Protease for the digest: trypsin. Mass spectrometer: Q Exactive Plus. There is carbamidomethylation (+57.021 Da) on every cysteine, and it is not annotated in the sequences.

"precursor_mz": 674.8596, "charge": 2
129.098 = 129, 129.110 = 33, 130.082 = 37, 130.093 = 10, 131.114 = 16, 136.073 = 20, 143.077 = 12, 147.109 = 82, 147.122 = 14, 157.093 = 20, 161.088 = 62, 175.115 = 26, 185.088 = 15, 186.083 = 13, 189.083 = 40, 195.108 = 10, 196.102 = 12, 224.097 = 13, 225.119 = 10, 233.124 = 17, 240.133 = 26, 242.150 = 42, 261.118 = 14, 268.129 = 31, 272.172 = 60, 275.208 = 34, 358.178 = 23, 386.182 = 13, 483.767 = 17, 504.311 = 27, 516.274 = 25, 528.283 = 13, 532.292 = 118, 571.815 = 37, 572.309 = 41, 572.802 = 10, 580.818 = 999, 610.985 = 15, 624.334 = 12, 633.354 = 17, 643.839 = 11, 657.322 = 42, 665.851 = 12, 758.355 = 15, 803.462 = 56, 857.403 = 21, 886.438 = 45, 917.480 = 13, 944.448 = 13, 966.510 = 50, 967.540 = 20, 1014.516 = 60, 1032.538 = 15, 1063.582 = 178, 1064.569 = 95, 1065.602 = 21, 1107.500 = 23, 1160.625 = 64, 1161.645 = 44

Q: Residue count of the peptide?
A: The peptide is 12 residues long.

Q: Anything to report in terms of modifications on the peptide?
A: No, nothing to report.

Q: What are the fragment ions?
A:
  268.129 b3-H2O
  275.208 y2
  358.178 internal-PPY
  483.767 y8^2
  504.311 y4
  528.283 internal-PPYGL
  532.292 y9^2
  571.815 y10-H2O^2
  572.309 y10-NH3^2
  580.818 y10^2
  624.334 y11^2
  633.354 y5
  657.322 internal-PPYGLE
  665.851 precursor-H2O^2
  803.462 y7
  966.510 y8
  1063.582 y9
  1160.625 y10

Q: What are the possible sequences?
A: TSPPYGLETQKK
Conf.: confident
Not ruled out: n/a

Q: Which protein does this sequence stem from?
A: Jacalin-related lectin 33 (JAL33, O04311), residues 104 to 115; number of other genes with the same peptide: 4.

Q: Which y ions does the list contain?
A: y2, y4, y5, y7, y8, y9, y10 and y11.

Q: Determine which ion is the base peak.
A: That's y10^2 at m/z 580.818, in other words the last 10 residues (PPYGLETQKK), charge 2+.